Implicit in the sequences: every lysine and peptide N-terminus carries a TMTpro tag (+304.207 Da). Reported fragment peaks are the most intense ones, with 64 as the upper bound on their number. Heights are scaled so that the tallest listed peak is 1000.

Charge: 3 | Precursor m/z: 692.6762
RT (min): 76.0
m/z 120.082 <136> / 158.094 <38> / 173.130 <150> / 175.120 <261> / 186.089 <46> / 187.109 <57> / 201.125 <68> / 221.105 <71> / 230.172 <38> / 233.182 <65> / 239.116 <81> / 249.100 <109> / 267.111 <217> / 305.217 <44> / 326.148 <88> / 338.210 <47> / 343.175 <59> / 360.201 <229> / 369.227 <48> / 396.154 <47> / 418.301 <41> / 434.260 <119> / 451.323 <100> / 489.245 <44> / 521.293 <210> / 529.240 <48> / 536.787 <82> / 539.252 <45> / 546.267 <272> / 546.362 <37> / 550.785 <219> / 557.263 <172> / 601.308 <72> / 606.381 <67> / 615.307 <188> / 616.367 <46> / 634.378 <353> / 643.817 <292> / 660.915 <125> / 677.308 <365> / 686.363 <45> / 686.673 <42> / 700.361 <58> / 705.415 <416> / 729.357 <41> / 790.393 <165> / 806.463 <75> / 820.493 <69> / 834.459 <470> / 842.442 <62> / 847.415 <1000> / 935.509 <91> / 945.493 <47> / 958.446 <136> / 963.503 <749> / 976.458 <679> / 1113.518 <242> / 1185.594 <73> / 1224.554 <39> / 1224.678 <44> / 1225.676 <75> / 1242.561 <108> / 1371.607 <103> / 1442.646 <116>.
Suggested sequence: ESLAEEHEGLMGEGQR, very high, 99%
Modified residues: only the fixed ones
Formula: C79[13C]7H139N23[15N]2O32S
Monoisotopic mass: 2074.9914 Da
Mass error: +7.4 ppm
Explained intensity: 85%
Cleavages seen: 14 of 15
From protein: Cleavage and polyadenylation specificity factor subunit 1 (Cpsf1, Q9EPU4)
Protein positions: 167-182
Protein's organism: Mus musculus
Order not fixed by the main ion series: G14-Q15
Fragment annotation: y1-17 at 158.094 | internal SL-28 at 173.130 | y1 at 175.120 | internal GQ at 186.089 | internal SL at 201.125 | internal EH-28 at 239.116 | internal EH-18 at 249.100 | internal EH at 267.111 | intact tag at 305.217 | y3-17 at 343.175 | y3 at 360.201 | internal EEH at 396.154 | b1 at 434.260 | y4 at 489.245 | b2 at 521.293 | y5-17 at 529.240 | y5 at 546.267 | b7^2 at 550.785 | y10^2 at 557.263 | a3 at 606.381 | b8^2 at 615.307 | b3-18 at 616.367 | b3 at 634.378 | b9^2 at 643.817 | y6 at 677.308 | parent-18^3 at 686.673 | b10^2 at 700.361 | b4 at 705.415 | y7 at 790.393 | a5 at 806.463 | b5 at 834.459 | y8 at 847.415 | a6 at 935.509 | b6-18 at 945.493 | y9-18 at 958.446 | b6 at 963.503 | y9 at 976.458 | y10 at 1113.518 | y11-18 at 1224.554 | y11 at 1242.561 | y12 at 1371.607 | y13 at 1442.646

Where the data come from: Sample: Mus musculus. The sample: run type: fraction series; material: hippocampus; fraction: 11. Protease used: trypsin. Instrument used: Orbitrap Exploris 480. Fragmentation used: HCD.